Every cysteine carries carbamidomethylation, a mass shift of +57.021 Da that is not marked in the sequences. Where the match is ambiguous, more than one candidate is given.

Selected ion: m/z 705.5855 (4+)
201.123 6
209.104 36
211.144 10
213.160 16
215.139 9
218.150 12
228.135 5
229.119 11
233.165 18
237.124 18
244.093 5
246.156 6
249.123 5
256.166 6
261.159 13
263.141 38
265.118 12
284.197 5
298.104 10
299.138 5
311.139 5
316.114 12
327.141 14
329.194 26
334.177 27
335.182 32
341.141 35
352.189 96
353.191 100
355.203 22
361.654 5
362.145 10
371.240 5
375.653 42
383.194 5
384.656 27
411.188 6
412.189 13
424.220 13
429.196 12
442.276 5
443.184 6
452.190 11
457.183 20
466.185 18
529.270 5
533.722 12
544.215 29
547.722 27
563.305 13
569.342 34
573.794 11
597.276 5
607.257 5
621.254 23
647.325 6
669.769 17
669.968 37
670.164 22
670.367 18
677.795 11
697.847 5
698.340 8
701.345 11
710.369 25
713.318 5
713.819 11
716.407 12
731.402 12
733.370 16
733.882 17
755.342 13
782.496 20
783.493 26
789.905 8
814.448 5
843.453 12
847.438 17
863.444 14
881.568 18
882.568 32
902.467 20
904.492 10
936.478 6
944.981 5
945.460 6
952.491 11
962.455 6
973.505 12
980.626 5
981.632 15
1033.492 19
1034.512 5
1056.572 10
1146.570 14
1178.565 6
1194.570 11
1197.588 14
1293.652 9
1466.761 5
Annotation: [(201.12, "y2-NH3"), (209.10, "b2"), (218.15, "y2"), (341.14, "b6++"), (355.20, "y3"), (375.65, "b7-H2O++"), (384.66, "b7++"), (424.22, "y7++"), (429.20, "b4"), (457.18, "b8-H2O++"), (466.19, "b8++"), (544.22, "b5"), (547.72, "b9++"), (563.31, "y5"), (573.79, "y10++"), (621.25, "b10++"), (647.33, "y11++"), (677.80, "b11++"), (697.85, "y12++"), (710.37, "y6"), (713.32, "b12++"), (733.37, "y13++"), (789.91, "y14++"), (847.44, "y7"), (863.44, "y15++"), (936.48, "y16-NH3++"), (944.98, "y16++"), (962.46, "y8"), (1033.49, "y9"), (1146.57, "y10"), (1293.65, "y11")]
Top candidate: HAGYDHSYYFIATFLADHFAHHAK
Assignment confidence: 0.99
PTMs: none | Share of listed intensity explained: 33% | Bonds covered: 19 of 23 | Protein match: S-formylglutathione hydrolase (fghA, Q1CWL7) | Position in protein: 250-273 | Taxon: Myxococcus xanthus | Measured neutral mass: 2818.313 Da

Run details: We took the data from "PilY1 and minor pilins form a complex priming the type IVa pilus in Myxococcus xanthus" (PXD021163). The sample material stems from Myxococcus xanthus DK 1622. Sample conditions: strain: DK1622 derivative. The peptides result from digestion with trypsin. Note that the instrument was Q Exactive.